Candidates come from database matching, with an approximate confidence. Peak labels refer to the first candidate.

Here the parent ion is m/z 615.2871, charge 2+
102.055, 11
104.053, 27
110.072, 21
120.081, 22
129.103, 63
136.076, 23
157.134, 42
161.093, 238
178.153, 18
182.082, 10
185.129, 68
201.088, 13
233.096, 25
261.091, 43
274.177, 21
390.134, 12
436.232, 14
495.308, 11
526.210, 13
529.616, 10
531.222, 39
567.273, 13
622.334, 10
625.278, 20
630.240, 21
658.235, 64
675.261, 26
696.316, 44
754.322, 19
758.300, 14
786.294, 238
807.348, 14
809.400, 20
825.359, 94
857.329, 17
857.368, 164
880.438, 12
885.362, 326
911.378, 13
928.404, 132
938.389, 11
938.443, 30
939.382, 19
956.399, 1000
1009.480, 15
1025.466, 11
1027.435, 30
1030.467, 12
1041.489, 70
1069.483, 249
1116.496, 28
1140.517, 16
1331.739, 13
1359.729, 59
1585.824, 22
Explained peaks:
* 161.093 = y2 +AA
* 274.177 = y3 +I
* 261.091 = b2 +ME
* 390.134 = b3 +E
* 658.235 = b5 +MH
* 786.294 = b6 +Q
* 885.362 = b7 +V
* 956.399 = b8 +A
* 1069.483 = b9 +I
* 1140.517 = b10 +A
* 938.389 = b8-H2O
* 233.096 = a2
* 630.240 = a5
* 758.300 = a6
* 857.368 = a7
* 928.404 = a8
* 1041.489 = a9
* 157.134 = internal-AI-CO
* 185.129 = internal-AI
* 436.232 = internal-HQVA
* 526.210 = internal-EMHQ
* 102.055 = imm(E)
* 104.053 = imm(M)
* 110.072 = imm(H)
Best candidate: MEEMHQVAIAA
Reliability: 99%
Could also be: none
Modified residues: none; Chemical formula: C51H84N14O17S2; Matched intensity: 79%

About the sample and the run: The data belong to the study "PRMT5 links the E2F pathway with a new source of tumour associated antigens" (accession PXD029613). The biological source of the sample is Homo sapiens. Recorded for this sample: strain: HCT116; material: colon cancer cells. No enzymatic digestion preceded the measurement of these peptides. Run on Orbitrap Fusion Lumos.